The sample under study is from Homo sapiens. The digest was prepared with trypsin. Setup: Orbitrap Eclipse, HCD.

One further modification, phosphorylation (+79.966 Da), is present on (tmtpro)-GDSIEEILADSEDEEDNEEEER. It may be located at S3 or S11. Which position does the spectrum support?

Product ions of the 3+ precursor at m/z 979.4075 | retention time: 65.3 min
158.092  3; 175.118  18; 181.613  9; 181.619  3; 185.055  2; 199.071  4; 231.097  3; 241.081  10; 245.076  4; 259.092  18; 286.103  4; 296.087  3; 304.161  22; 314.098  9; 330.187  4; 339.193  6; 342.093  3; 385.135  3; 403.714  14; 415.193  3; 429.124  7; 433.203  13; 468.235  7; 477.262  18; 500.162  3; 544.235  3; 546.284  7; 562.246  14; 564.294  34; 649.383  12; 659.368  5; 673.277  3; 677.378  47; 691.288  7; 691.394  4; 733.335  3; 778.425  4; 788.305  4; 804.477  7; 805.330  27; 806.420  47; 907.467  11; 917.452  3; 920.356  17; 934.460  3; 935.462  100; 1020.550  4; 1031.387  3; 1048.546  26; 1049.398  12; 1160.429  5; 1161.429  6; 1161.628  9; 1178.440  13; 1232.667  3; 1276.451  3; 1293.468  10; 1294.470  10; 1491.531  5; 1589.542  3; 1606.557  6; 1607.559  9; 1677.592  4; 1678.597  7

The modification is located at S11, i.e. (tmtpro)-GDSIEEILADS(ph)EDEEDNEEEER. S11 accounts for b4 at 677.378, b5 at 806.420 and b6 at 935.462, which S3 cannot do.

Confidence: confident, 99%
Fragment ions: 935.462 -> b6; 677.378 -> b4; 806.420 -> b5; 564.294 -> b3; 805.330 -> y6; 1048.546 -> b7; 304.161 -> y2; 259.092 -> EE internal; 477.262 -> b2; 175.118 -> y1; 920.356 -> y7; 562.246 -> y4; 1178.440 -> y9; 433.203 -> y3; 1049.398 -> y8; 649.383 -> a4; 907.467 -> a6; 1294.470 -> y10 M+1; 1293.468 -> y10; 241.081 -> EE-H2O internal; 1161.628 -> b8; 1607.559 -> y13-H3PO4 M+1; 691.288 -> y5; 1678.597 -> y14-H3PO4 M+1; 546.284 -> b3-H2O; 1606.557 -> y13-H3PO4; 1161.429 -> y9-H2O M+1; 1160.429 -> y9-H2O; 659.368 -> b4-H2O; 1491.531 -> y12-H3PO4; 788.305 -> y6-NH3; 778.425 -> a5; 1677.592 -> y14-H3PO4; 1020.550 -> a7; 245.076 -> ED internal; 1031.387 -> y8-H2O; 1276.451 -> y10-NH3; 544.235 -> y4-H2O; 917.452 -> b6-H2O; 1232.667 -> b9; 231.097 -> EE-CO internal; 673.277 -> y5-H2O; 415.193 -> y3-H2O; 158.092 -> y1-NH3